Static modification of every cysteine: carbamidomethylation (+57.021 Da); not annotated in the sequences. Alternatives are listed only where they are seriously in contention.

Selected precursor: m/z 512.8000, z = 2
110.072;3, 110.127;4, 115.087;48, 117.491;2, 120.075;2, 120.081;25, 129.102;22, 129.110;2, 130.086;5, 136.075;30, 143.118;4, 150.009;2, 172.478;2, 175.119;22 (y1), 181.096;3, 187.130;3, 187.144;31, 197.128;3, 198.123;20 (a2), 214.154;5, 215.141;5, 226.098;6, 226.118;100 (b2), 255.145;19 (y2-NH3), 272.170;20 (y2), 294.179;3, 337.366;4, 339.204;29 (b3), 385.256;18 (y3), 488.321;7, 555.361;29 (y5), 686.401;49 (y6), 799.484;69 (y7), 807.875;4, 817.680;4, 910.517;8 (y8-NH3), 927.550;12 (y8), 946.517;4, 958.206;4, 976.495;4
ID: PQLMGIIPR, 99%
Mods: none
Calculated mass: 1023.5899 Da
Mass error: -4.4 ppm
Share of listed intensity explained: 62%
Bonds covered: 7 of 8
Observed mass: 1023.585 Da
Residues whose order the peaks leave open: G5-I6

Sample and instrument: The sample was prepared from Homo sapiens. Precursor fragmentation: HCD.